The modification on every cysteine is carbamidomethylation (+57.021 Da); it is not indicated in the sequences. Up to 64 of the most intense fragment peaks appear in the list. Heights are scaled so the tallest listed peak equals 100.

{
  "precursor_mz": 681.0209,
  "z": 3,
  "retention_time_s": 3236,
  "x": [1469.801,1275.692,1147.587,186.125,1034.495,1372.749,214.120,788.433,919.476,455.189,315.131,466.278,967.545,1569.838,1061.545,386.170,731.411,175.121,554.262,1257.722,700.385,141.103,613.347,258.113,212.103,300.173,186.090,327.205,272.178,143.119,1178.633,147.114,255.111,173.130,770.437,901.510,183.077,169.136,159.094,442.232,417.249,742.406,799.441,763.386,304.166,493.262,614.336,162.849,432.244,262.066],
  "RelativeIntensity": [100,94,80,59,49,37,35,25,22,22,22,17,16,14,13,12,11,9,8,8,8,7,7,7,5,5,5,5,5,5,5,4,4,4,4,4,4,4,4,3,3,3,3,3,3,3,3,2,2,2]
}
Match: [Acetyl]-SAGGASVPPPPNPAVSFPPPR, 99%
Precursor error: -1.0 ppm
Matched intensity: 50%
Protein match: Protein MAL2 (MAL2, Q969L2)
Position in protein: 2-22
Stretches of unproven order: S1-A2, S6-V7, P11-N12, P13-A14
Peaks accounted for: 175.121 y(1), 272.178 y(2), 466.278 y(4), 613.347 y(5), 700.385 y(6), 799.441 y(7), 967.545 y(9), 1178.633 y(11), 1275.692 y(12), 1372.749 y(13), 1469.801 y(14), 614.336 y(19)^3, 258.113 b(3), 315.131 b(4), 386.170 b(5), 183.077 b(2)-18, 455.189 b(6)-18, 554.262 b(7)-18, 186.090 int AGG, 212.103 int PN

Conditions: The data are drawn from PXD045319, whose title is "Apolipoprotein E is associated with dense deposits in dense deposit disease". Source organism: Homo sapiens. Recorded for this sample: material: laser-microdissected glomeruli (FFPE kidney biopsy); clinical group: C3 glomerulonephritis. Peptides were produced with trypsin as the protease.